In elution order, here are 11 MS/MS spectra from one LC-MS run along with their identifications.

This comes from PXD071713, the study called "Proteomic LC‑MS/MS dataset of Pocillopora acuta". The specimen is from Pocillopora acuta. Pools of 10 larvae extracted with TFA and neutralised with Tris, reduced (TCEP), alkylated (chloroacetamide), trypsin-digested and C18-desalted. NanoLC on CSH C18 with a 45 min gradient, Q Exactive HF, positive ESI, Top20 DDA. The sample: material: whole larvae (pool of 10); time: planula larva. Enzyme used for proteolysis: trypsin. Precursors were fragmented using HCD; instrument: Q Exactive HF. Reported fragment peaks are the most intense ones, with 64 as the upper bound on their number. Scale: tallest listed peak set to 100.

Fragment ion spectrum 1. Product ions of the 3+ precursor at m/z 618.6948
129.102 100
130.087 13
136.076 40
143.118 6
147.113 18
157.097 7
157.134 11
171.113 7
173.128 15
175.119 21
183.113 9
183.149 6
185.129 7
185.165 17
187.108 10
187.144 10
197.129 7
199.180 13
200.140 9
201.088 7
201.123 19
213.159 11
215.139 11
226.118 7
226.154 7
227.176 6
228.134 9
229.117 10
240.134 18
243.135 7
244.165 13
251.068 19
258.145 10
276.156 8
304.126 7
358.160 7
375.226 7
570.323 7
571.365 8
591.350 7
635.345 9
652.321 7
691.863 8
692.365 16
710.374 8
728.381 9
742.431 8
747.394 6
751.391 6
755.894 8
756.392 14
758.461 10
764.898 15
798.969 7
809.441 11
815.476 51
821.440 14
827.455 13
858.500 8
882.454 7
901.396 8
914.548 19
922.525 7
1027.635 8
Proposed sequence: EKIDEIVLVGGSTRIPK (prob. 99%)
Annotation: 129.102 y1-18, 130.087 y1-17, 147.113 y1, 226.154 y2-18, 240.134 b2-18, 244.165 y2, 258.145 b2, 358.160 int(IDE), 710.374 b6-18, 728.381 b6, 742.431 y14(2+), 758.461 y7, 798.969 y15(2+), 809.441 b7-18, 815.476 y8, 827.455 b7, 914.548 y9, 922.525 b8-18, 1027.635 y10

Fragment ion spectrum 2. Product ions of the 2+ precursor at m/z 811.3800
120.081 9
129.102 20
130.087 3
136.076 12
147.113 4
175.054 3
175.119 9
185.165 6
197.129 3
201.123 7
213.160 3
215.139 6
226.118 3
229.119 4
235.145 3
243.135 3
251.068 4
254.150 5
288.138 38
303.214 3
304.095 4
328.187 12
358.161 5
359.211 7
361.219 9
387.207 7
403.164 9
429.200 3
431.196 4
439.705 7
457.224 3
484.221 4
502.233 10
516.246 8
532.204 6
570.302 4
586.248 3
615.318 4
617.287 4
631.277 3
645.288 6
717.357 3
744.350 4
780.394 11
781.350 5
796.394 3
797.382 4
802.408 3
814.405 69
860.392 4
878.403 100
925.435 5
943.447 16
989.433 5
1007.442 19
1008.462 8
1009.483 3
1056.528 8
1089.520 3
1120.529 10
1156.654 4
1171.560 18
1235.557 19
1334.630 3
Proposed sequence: ACLVDLEPGTM[+15.9949]DSVR (prob. 90%)
Annotation: 175.054 b2, 175.119 y1, 185.165 int(LV-28), 201.123 int(DL-28), 213.160 int(LV), 215.139 int(LE-28), 229.119 int(DL), 243.135 int(LE), 288.138 b3, 328.187 int(LVD), 358.161 int(DLE), 359.211 a4, 361.219 y3, 387.207 b4, 403.164 int(PGTM[+15.9949]), 431.196 y8-17(2+), 439.705 y8(2+), 484.221 b5-18, 502.233 b5, 615.318 b6, 717.357 y7-64, 781.350 y7, 814.405 y8-64, 860.392 y8-18, 878.403 y8, 943.447 y9-64, 989.433 y9-18, 1007.442 y9, 1056.528 y10-64, 1120.529 y10, 1171.560 y11-64, 1235.557 y11, 1334.630 y12

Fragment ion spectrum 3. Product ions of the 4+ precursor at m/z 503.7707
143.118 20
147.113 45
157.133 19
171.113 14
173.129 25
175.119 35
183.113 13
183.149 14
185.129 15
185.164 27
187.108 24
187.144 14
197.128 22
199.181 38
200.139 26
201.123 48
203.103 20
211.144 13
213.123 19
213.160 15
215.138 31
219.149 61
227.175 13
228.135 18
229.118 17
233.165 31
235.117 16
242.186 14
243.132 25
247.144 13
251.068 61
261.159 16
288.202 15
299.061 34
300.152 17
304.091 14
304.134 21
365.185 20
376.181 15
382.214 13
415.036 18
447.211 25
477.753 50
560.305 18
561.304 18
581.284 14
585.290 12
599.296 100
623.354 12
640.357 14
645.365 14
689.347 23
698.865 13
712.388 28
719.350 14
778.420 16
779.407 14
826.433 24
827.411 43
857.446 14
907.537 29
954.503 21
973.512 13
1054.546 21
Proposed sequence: VFGALKGAVDGGLDIPHSMK (prob. 90%)
Annotation: 147.113 y1, 219.149 a2, 228.135 int(GAV), 247.144 b2, 300.152 y5(2+), 365.185 y3, 581.284 y5-18, 585.290 y11(2+), 599.296 y5, 712.388 y6, 827.411 y7, 1054.546 y10

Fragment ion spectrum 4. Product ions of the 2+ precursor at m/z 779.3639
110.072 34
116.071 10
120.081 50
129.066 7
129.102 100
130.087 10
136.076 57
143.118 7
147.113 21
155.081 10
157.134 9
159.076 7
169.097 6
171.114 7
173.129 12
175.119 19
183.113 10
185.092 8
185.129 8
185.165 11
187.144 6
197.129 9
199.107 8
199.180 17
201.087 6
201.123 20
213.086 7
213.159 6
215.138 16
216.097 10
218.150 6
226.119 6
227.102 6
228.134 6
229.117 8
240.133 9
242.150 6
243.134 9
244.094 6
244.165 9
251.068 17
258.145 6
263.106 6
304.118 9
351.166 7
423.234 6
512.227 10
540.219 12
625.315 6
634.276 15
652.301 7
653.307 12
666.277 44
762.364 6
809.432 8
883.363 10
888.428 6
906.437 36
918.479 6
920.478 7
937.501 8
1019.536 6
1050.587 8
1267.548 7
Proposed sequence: IIPGFM[+15.9949]CQGGDFTR (prob. 90%)
Annotation: 120.081 imm F, 175.119 y1, 199.180 a2, 423.234 y3, 634.276 y12-64(2+), 652.301 y6, 666.277 y12(2+), 762.364 y7-18, 883.363 y8, 906.437 b8, 1267.548 y12-64

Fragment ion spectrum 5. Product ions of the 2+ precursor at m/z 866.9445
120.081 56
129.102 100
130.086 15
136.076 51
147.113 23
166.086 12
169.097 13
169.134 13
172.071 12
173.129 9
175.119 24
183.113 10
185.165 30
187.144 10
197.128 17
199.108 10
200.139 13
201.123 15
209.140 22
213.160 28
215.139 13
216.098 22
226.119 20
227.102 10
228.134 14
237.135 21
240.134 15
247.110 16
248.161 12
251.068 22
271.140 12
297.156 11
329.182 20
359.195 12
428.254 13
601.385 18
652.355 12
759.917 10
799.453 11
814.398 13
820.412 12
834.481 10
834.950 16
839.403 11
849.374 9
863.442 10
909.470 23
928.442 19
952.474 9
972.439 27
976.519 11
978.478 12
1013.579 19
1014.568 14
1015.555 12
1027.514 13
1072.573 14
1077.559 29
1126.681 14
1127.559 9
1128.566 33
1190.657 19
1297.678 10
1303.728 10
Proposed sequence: KSFFAEEISSM[Oxidation]VLTK (prob. 90%)
Annotation: 120.081 imm F, 129.102 y1-18, 130.086 y1-17, 147.113 y1, 199.108 b2-17, 248.161 y2, 834.950 prec-64(2+), 839.403 b7, 952.474 b8

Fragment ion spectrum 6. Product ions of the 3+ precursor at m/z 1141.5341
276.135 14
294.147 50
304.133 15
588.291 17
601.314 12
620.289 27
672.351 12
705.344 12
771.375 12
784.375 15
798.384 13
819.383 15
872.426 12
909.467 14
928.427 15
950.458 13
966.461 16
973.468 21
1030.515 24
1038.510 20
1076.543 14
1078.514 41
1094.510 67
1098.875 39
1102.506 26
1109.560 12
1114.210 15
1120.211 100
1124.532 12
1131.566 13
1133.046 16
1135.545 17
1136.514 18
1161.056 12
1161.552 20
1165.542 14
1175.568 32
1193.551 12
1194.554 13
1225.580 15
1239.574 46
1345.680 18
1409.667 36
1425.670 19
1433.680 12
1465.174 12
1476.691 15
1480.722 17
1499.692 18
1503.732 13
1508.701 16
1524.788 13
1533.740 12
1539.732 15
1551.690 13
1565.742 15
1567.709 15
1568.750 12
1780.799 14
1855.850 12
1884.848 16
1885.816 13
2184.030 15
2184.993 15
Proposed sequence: FRAPEAM[Oxidation]FQPSFLGMESAGIHETTYNSIM[Oxidation]K (prob. 98%)
Annotation: 276.135 int(FQ), 294.147 y2, 588.291 y10-64(2+), 601.314 b5, 620.289 y10(2+), 672.351 b6, 705.344 y12(2+), 771.375 y6, 784.375 y14(2+), 798.384 b14(2+), 819.383 b7, 872.426 y7, 909.467 y8-64, 928.427 b16(2+), 966.461 b8, 973.468 y8, 1030.515 b9-64, 1038.510 y9-64, 1094.510 b9, 1102.506 y9, 1120.211 prec-64(3+), 1135.545 prec-18(3+), 1161.056 b21(2+), 1161.552 b21(2+) M+1, 1175.568 y10-64, 1225.580 b22(2+), 1239.574 y10, 1345.680 y12-64, 1409.667 y12, 1425.670 b12, 1465.174 b26(2+), 1480.722 y13, 1499.692 b27-18(2+), 1508.701 b27(2+), 1551.690 y28-17(2+), 1855.850 b16, 1884.848 y17, 2184.030 b20

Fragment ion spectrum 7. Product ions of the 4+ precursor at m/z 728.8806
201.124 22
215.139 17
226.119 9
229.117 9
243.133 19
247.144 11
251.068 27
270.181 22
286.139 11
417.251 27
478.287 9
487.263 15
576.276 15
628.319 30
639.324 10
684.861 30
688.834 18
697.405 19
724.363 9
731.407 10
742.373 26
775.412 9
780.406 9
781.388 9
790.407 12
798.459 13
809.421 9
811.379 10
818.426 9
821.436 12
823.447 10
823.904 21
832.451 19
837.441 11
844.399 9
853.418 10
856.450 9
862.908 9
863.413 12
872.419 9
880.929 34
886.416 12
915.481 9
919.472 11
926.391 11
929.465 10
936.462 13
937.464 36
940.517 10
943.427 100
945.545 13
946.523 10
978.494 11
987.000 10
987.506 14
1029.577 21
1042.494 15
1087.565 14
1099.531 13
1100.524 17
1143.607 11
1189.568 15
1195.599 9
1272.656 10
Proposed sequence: GIDVQQVSLVINYDLPGNRENYIHR (prob. 90%)
Annotation: 286.139 b3, 628.319 y10(2+), 684.861 y11(2+), 742.373 y12(2+), 809.421 b8-18, 823.904 y13(2+), 872.419 y14-17(2+), 880.929 y14(2+), 937.464 y15(2+), 940.517 b9, 978.494 y16-17(2+), 987.000 y16(2+), 987.506 y7

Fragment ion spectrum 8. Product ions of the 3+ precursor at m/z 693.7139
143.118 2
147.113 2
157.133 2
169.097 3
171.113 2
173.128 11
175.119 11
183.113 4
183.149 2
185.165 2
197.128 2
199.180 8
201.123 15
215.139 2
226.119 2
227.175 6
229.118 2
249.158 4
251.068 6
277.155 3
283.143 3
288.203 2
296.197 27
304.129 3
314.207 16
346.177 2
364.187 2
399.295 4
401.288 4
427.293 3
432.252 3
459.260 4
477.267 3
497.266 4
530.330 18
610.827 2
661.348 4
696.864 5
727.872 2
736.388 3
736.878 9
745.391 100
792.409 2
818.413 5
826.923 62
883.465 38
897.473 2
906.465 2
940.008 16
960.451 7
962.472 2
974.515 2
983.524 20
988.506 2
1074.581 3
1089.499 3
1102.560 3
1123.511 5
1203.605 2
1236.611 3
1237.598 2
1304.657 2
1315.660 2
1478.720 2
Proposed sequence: LSLLYPATTGRNFDEILR (prob. 99%)
Annotation: 169.097 int(PA), 173.128 a2, 175.119 y1, 183.113 b2-18, 199.180 int(LL-28), 201.123 b2, 227.175 int(LL), 249.158 int(LY-28), 277.155 int(LY), 288.203 y2, 296.197 b3-18, 314.207 b3, 399.295 a4, 401.288 y3, 427.293 b4, 530.330 y4, 610.827 y10(2+), 661.348 y11(2+), 696.864 y12(2+), 736.388 y13-18(2+), 736.878 y13-17(2+), 745.391 y13(2+), 818.413 y14-17(2+), 826.923 y14(2+), 883.465 y15(2+), 906.465 y7, 940.008 y16(2+), 974.515 y17-18(2+), 983.524 y17(2+), 1102.560 y9-17, 1203.605 y10-17, 1304.657 y11-17

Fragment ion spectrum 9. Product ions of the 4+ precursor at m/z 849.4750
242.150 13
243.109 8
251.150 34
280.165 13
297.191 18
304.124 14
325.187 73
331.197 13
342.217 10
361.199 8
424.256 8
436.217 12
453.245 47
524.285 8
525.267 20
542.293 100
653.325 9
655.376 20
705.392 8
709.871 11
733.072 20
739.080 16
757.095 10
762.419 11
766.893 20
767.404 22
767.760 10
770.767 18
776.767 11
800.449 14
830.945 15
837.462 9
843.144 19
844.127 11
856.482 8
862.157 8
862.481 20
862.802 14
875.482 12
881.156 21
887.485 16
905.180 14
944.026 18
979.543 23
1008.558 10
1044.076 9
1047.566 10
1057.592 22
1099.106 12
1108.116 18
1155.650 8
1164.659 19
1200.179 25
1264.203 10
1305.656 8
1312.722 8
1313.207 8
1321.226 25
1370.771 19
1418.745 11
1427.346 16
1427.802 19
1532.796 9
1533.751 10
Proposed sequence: HLQLAVRNDEELNKLLAGVTIAQGGVLPNIQA (prob. 99%)
Annotation: 242.150 int(LQ), 243.109 int(QGG), 251.150 b2, 325.187 int(LPN), 331.197 y3, 361.199 b3-18, 424.256 int(VLPN), 453.245 int(PNIQ), 524.285 b9(2+), 525.267 y5-17, 542.293 y5, 653.325 b11(2+), 655.376 y6, 705.392 b19(3+), 709.871 b12(2+), 739.080 b20(3+), 766.893 b13(2+), 776.767 b21(3+), 800.449 b22(3+), 830.945 b14(2+), 843.144 b23(3+), 862.157 b24(3+), 881.156 b25(3+), 887.485 b15(2+), 944.026 b16(2+), 979.543 b17(2+), 1047.566 b9, 1057.592 b19(2+), 1099.106 b20-18(2+), 1108.116 b20(2+), 1155.650 b21-18(2+), 1164.659 b21(2+), 1200.179 b22(2+), 1264.203 b23(2+), 1305.656 b11, 1312.722 b25-17(2+), 1321.226 b25(2+), 1370.771 b26(2+), 1418.745 b12, 1532.796 b13

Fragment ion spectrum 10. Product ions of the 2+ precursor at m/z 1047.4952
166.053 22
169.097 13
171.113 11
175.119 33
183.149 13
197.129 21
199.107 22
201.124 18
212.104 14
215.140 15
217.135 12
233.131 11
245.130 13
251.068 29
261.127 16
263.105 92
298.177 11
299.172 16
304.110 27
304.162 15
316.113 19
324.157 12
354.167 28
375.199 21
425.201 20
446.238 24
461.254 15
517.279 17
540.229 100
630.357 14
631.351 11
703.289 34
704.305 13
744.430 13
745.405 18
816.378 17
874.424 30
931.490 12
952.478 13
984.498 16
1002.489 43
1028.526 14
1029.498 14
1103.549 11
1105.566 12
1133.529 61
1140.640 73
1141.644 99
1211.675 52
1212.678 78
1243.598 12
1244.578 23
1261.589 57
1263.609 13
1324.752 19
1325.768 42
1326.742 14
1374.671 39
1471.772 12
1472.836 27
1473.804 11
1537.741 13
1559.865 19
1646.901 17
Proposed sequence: QLEADYLQMQEDLAAAER (prob. 99%)
Annotation: 175.119 y1, 304.162 y2, 316.113 int(EAD), 354.167 b3-17, 375.199 y3, 425.201 b4-17, 446.238 y4, 517.279 y5, 540.229 b5-17, 630.357 y6, 703.289 b6-17, 816.378 b7-17, 874.424 y8, 1002.489 y9, 1133.529 y10, 1261.589 y11, 1374.671 y12, 1537.741 y13

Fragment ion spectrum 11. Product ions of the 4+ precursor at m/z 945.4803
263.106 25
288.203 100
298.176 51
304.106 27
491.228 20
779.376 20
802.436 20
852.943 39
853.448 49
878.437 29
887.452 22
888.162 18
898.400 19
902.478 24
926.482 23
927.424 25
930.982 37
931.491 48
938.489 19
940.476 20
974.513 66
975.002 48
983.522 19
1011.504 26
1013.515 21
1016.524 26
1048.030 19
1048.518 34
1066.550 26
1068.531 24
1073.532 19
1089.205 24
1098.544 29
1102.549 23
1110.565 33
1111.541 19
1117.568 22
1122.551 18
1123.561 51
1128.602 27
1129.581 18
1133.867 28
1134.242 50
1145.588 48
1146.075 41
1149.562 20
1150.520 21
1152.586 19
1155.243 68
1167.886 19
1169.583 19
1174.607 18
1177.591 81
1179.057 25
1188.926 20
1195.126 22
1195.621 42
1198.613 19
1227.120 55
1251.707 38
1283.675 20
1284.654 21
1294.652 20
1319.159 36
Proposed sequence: LTTPTYGDLNHLVSATM[+15.9949]SGVTTCLRFPGQLNADLR (prob. 90%)
Annotation: 288.203 y2, 298.176 b3-18, 802.436 y14(2+), 852.943 y15(2+), 853.448 y15(2+) M+1, 902.478 y16(2+), 930.982 y17(2+), 931.491 y17(2+) M+1, 974.513 y18(2+), 983.522 y9, 1048.030 y19(2+), 1066.550 y20-64(2+), 1089.205 y30(3+), 1098.544 y20(2+), 1102.549 b31(3+), 1145.588 y22-64(2+), 1155.243 y32(3+), 1177.591 y22(2+), 1188.926 y33(3+), 1195.126 y23-64(2+), 1195.621 y23-64(2+) M+1, 1227.120 y23(2+), 1283.675 y24(2+)